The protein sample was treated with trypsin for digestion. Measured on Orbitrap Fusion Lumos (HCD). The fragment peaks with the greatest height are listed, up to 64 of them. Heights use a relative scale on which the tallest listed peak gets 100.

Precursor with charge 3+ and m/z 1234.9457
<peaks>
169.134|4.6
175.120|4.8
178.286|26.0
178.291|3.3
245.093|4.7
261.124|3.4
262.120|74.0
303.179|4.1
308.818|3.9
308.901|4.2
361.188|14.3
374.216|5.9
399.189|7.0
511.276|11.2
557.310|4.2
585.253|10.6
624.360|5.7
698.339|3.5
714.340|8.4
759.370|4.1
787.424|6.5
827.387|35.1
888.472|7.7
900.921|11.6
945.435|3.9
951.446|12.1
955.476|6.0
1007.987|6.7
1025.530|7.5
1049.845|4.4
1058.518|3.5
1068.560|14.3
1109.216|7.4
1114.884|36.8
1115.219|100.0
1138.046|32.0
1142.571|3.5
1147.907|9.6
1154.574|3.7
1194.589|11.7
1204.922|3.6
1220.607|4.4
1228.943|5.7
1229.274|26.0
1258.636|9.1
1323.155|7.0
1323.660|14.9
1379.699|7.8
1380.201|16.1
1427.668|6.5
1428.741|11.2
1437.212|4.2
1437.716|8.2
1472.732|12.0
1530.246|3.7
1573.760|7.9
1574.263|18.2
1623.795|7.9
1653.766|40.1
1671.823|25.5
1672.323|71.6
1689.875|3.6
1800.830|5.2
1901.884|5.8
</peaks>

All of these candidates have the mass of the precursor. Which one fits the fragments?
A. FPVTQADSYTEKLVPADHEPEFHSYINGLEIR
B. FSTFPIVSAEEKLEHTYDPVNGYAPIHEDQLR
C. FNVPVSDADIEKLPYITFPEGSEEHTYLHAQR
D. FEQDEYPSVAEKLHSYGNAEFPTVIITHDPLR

C: FNVPVSDADIEKLPYITFPEGSEEHTYLHAQR. Counting the matched b and y ions gives 4 for A, 1 for B, 35 for C and 1 for D.

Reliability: high
Fragment assignments:
- 175.12: y1
- 245.09: b2-NH3
- 261.12: PY internal
- 262.12: b2
- 303.18: y2
- 361.19: b3
- 374.22: y3
- 399.19: PVSD internal
- 511.28: y4
- 557.31: b5
- 585.25: PVSDAD internal
- 624.36: y5
- 714.34: y12²⁺
- 759.37: b7
- 787.42: y6
- 827.39: y14²⁺
- 888.47: y7
- 900.92: y15²⁺
- 945.44: b9
- 951.45: y16²⁺
- 1007.99: y17²⁺
- 1025.53: y8
- 1058.52: b10
- 1114.88: y29³⁺
- 1115.22: y29³⁺+i
- 1138.05: y19²⁺
- 1147.91: y30³⁺
- 1154.57: y9
- 1194.59: y20²⁺
- 1228.94: prec-H2O³⁺
- 1229.27: prec-NH3³⁺
- 1258.64: y21²⁺
- 1323.16: y22²⁺
- 1323.66: y22²⁺+i
- 1379.70: y23²⁺
- 1380.20: y23²⁺+i
- 1427.67: y12
- 1428.74: b13
- 1437.21: y24²⁺
- 1437.72: y24²⁺+i
- 1472.73: y25²⁺
- 1530.25: y26²⁺
- 1573.76: y27²⁺
- 1574.26: y27²⁺+i
- 1653.77: y14
- 1671.82: y29²⁺
- 1672.32: y29²⁺+i
- 1800.83: y15
- 1901.88: y16